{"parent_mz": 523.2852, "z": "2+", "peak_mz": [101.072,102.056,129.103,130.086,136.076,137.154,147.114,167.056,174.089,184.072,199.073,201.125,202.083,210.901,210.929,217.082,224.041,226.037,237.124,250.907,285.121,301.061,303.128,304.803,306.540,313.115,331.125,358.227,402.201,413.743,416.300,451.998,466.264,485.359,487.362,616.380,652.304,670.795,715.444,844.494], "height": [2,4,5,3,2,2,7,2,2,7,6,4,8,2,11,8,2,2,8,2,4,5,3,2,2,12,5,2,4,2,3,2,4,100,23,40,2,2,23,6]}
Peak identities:
- immonium E, 102.056
- y1-H2O, 129.103
- y1-NH3, 130.086
- y1, 147.114
- a3, 174.089
- b3-H2O, 184.072
- b3, 202.083
- a4, 303.128
- b4-H2O, 313.115
- b4, 331.125
- y6(2+), 358.227
- y7-H2O(2+), 413.743
- y3, 416.300
- y8(2+), 466.264
- y5, 616.380
- y6, 715.444
- y7, 844.494
Peptide: GGSEVEALRK (confidence 0.99)
Formula: C43H76N14O16 | Precursor error: -0.5 ppm | Backbone bonds with an ion: 6 of 9 | Source protein: Small ribosomal subunit protein uS3 (rpsC, P21465) | Protein positions: 79-88 | Measured neutral mass: 1044.556 Da | Order taken from the database: E6-A7, L8-R9

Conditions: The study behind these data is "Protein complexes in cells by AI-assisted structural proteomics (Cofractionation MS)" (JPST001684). This one is from Bacillus subtilis subsp. subtilis str. 168. The peptides result from digestion with trypsin. Instrument used: Q Exactive.